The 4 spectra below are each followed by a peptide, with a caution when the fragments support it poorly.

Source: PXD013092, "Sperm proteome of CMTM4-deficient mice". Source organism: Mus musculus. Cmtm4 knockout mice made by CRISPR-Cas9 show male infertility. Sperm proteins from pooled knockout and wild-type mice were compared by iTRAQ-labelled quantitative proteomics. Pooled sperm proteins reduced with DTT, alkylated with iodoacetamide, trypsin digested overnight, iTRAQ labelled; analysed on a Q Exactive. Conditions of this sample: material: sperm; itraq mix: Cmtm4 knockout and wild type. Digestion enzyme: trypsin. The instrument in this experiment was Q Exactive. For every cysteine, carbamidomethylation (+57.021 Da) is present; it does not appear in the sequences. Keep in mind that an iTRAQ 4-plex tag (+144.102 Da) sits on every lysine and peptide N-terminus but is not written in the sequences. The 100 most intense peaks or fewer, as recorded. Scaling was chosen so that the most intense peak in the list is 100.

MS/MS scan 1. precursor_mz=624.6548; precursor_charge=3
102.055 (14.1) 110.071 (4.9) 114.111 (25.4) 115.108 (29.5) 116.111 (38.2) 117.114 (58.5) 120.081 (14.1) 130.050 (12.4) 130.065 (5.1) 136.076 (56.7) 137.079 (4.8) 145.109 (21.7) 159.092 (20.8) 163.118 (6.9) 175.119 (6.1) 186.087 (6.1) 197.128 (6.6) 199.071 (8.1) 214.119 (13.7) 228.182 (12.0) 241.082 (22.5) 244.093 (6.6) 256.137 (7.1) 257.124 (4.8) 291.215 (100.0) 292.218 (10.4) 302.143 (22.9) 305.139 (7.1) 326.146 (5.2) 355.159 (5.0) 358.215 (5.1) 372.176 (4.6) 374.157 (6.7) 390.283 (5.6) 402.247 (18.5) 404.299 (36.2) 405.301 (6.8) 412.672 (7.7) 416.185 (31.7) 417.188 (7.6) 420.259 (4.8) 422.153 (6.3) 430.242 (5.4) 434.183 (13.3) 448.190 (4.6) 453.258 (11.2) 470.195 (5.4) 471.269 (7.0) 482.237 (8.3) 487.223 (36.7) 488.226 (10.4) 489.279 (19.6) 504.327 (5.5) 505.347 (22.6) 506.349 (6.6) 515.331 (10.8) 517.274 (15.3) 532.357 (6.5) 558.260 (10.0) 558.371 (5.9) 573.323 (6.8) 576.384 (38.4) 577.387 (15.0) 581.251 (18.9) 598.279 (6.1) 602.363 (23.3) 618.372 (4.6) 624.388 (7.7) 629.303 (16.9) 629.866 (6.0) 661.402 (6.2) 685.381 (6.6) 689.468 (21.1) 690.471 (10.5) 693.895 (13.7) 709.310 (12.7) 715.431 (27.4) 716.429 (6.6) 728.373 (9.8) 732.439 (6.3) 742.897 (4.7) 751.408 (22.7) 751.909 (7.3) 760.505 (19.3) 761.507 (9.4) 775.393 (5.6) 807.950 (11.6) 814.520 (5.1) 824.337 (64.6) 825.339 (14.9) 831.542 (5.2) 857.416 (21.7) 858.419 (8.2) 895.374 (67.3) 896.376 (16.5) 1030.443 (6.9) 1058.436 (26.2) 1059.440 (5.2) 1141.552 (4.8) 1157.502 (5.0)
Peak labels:
y1+	291.215
y2+	420.259
y3+	489.279
y4+	602.363
y6+	814.520
b1+	305.139
b2+	434.183
b3+	581.251
b4+	709.310
b5+	824.337
b6+	895.374
b7+	1058.436
b8+	1157.502
y2-H2O+	402.247
y3-H2O+	471.269
y9-H2O++	573.323
a7+	1030.443
immonium E	102.055
immonium F	120.081
immonium Y	136.076
tag ion	145.109
tag reporter	114.111
tag reporter	115.108
tag reporter	116.111
tag reporter	117.114
immonium Y iso1	137.079
y1+ iso1	292.218
b5+ iso1	825.339
b6+ iso1	896.376
b7+ iso1	1059.440
Proposed sequence: CEFQDAYVLLS[Dehydrated]EK (likely, 80%); or CEFQDAYVLLSE[Dehydrated]K (unlikely, 10%)
These differ only in where the modification sits.

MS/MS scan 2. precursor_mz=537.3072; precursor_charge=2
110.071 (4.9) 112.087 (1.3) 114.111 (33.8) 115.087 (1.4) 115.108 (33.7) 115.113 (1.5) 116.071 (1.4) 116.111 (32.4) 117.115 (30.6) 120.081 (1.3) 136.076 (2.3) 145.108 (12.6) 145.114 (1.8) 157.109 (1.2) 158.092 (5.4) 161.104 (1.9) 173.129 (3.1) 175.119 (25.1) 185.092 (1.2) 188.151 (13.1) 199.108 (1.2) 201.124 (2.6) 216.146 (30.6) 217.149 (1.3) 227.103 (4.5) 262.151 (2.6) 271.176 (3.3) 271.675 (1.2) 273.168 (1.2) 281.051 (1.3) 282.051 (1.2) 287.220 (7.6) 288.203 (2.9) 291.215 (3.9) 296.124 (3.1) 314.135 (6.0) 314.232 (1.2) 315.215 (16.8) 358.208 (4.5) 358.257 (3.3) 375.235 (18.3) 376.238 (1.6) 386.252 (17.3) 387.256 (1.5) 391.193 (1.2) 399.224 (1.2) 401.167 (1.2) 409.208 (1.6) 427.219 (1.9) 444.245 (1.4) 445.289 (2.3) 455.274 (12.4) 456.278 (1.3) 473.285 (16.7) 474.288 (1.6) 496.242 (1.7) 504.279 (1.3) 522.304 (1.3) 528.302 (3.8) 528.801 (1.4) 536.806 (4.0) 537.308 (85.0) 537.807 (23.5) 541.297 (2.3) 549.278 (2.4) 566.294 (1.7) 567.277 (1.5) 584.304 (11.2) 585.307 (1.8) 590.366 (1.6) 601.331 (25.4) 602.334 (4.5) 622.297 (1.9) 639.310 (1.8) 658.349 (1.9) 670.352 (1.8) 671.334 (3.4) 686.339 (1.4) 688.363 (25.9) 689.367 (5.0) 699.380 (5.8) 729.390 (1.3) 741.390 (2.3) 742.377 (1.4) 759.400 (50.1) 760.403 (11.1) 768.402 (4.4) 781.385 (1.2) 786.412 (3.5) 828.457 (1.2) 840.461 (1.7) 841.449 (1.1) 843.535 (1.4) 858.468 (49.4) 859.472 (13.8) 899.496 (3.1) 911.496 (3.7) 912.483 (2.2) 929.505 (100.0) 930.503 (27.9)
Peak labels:
y1+	175.119
y2+	288.203
y3+	375.235
y4+	504.279
y5+	601.331
y6+	688.363
y7+	759.400
y8+	858.468
b1+	216.146
b2+	315.215
b3+	386.252
b4+	473.285
b6+	699.380
b7+	786.412
b8+	899.496
y1-H2O+	157.109
y1-NH3+	158.092
y2-NH3+	271.176
y3-NH3+	358.208
y5-NH3+	584.304
y6-H2O+	670.352
y6-NH3+	671.334
y7-H2O+	741.390
y7-NH3+	742.377
y8-H2O+	840.461
y8-NH3+	841.449
b4-H2O+	455.274
b7-H2O+	768.402
a1+	188.151
a2+	287.220
a3+	358.257
a4+	445.289
precursor-H2O++	528.302
precursor++	537.308
internal-SL-CO	173.129
internal-SP	185.092
internal-PE-CO	199.108
internal-SL	201.124
internal-PE	227.103
internal-SPE-H2O	296.124
internal-SPE	314.135
internal-SPES	401.167
internal-PESL	427.219
immonium R-NH3	112.087
tag ion	145.108
tag reporter	114.111
tag reporter	115.108
tag reporter	115.113
tag reporter	116.111
tag reporter	117.115
b1+ iso1	217.149
y3+ iso1	376.238
b3+ iso1	387.256
b4-H2O+ iso1	456.278
b4+ iso1	474.288
precursor-H2O++ iso1	528.801
precursor++ iso1	537.807
y5-NH3+ iso1	585.307
y5+ iso1	602.334
y6+ iso1	689.367
y7+ iso1	760.403
y8+ iso1	859.472
Proposed sequence: AVASPESLR (confident, 99%)
Calculated mass: 1072.5999 Da

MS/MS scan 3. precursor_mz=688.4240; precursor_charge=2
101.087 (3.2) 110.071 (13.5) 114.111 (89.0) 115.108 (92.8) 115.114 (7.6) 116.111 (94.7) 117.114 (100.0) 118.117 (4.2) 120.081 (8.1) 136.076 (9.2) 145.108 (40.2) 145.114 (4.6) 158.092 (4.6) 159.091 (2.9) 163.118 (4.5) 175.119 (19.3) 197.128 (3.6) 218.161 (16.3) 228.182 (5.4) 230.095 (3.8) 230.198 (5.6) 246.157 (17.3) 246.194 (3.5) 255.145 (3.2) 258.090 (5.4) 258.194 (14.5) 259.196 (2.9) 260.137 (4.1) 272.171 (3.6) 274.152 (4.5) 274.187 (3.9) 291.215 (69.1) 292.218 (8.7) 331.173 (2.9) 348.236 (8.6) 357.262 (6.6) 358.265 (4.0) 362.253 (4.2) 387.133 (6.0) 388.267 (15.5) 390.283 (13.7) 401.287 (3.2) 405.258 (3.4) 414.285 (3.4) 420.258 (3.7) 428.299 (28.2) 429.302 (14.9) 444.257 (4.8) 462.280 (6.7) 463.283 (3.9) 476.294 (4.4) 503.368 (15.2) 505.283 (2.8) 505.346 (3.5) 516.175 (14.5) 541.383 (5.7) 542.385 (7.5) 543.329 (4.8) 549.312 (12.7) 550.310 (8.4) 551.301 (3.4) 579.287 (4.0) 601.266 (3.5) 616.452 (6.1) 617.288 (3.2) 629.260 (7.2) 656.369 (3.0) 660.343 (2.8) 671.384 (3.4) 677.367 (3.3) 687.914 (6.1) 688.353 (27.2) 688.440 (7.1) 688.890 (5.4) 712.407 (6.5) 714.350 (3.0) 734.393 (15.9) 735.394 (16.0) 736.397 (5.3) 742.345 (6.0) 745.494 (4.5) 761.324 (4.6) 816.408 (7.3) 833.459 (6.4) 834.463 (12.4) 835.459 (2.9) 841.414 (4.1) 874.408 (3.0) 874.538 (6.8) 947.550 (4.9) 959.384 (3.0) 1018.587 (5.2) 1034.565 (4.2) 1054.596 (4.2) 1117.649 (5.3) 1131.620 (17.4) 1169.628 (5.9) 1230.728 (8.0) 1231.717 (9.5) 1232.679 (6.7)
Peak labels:
y1+	291.215
y2+	348.236
y3+	405.258
y4+	462.280
y5+	549.312
y6+	677.367
y7+	734.393
y8+	833.459
b1+	258.194
b2+	357.262
b3+	428.299
b4+	541.383
y1-NH3+	274.187
y6-NH3+	660.343
a1+	230.198
tag ion	145.108
tag reporter	114.111
tag reporter	115.108
tag reporter	115.114
tag reporter	116.111
tag reporter	117.114
tag reporter iso1	118.117
b1+ iso1	259.196
y1+ iso1	292.218
b3+ iso1	429.302
y4+ iso1	463.283
b4+ iso1	542.385
y5+ iso1	550.310
y7+ iso1	735.394
y7+ iso2	736.397
y8+ iso1	834.463
y8+ iso2	835.459
Proposed sequence: IVALVGQSGGGK picked at isotope +2 (confident, 99%)
Calculated mass: 1372.8282 Da

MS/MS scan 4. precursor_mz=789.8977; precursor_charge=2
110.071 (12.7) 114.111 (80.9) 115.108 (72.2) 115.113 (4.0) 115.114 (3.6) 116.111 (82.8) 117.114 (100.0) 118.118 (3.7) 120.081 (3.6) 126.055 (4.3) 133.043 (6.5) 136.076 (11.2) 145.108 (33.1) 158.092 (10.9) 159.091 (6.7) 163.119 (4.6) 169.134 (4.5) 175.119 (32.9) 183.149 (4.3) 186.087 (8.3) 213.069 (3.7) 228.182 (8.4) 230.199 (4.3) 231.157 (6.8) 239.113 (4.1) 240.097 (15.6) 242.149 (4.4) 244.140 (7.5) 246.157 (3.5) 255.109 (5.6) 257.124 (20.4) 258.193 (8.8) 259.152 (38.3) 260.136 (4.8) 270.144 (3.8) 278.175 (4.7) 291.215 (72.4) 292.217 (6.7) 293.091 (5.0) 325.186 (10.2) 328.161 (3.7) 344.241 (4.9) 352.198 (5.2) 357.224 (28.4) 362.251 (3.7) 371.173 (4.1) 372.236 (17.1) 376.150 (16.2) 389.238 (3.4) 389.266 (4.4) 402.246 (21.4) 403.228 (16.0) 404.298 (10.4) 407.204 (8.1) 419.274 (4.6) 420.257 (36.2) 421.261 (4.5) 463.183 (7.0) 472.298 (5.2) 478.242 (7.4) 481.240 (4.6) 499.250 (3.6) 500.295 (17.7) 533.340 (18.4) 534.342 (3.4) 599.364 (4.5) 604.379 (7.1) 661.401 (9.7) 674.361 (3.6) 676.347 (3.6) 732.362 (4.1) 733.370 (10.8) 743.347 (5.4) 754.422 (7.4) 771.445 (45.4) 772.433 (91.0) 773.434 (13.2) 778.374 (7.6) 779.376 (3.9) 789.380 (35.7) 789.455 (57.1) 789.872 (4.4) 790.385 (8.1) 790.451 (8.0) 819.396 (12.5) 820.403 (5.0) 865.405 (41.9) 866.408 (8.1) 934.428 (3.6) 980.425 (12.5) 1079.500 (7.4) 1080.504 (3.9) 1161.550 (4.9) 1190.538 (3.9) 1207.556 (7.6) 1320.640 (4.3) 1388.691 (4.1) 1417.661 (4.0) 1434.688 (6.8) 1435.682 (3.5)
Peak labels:
y1+	175.119
y3+	403.228
y6+	778.374
y7+	865.405
y8+	980.425
y9+	1079.500
y10+	1207.556
y11+	1320.640
b1+	259.152
b2+	372.236
b3+	500.295
b4+	599.364
y1-NH3+	158.092
y10-NH3+	1190.538
a1+	231.157
a2+	344.241
a3+	472.298
internal-PYD	376.150
internal-DSPY	463.183
immonium Y	136.076
tag ion	145.108
tag reporter	114.111
tag reporter	115.108
tag reporter	115.113
tag reporter	115.114
tag reporter	116.111
tag reporter	117.114
tag reporter iso1	118.118
y6+ iso1	779.376
y7+ iso1	866.408
y9+ iso1	1080.504
Proposed sequence: NIQVDSPYDIS[Formyl]R (probable, 85%)
Calculated mass: 1577.7807 Da